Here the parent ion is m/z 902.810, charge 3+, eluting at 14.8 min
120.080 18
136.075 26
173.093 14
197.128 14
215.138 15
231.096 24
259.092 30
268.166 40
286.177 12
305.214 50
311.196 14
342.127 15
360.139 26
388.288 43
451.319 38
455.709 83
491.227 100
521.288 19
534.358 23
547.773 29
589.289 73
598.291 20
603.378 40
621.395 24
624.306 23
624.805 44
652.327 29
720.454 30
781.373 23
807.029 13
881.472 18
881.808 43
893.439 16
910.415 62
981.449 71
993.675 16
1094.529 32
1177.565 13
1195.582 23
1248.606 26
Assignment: [+304.2071]-SEMEEALTAITEELAVSM[+15.9949]K[+304.2071]
Reliability: 90%
Modifications: a TMTpro tag on the N-terminus, oxidation on M18 and a TMTpro tag on K19 | Formula: C103[13C]14H198N22[15N]4O41S2 | Calculated mass: 2705.4000 Da | Intensity explained: 47% | Protein match: Neurofilament medium polypeptide (NEFM, P07197) | Location: 467-485 | Organism: Homo sapiens | Neutral mass: 2705.408 Da | Order taken from the database: S1-E2, A9-M18
Peak assignments: 451.319 y1; 521.288 b2; 652.327 b3; 781.373 b4; 910.415 b5; 981.449 b6; 1094.529 b7; 1195.582 b8; 534.358 y2-CH4SO; 720.454 y4-CH4SO; 1177.565 b8-H2O; 1248.606 b9-H2O; 881.472 prec-CH4SO+++; 268.166 internal-ALT-H2O; 286.177 internal-ALT; 342.127 internal-TEE-H2O; 360.139 internal-TEE; 305.214 whole tag; 881.808 prec-CH4SO+++ isotope

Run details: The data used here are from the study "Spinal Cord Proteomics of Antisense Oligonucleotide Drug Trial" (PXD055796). Sample origin: Homo sapiens. The sample: run type: fraction series; material: spinal cord tissue; extract: high-pH reversed-phase peptide fraction; fraction: 86. Digestion enzyme: trypsin. Which instrument and fragmentation? Orbitrap Astral and HCD.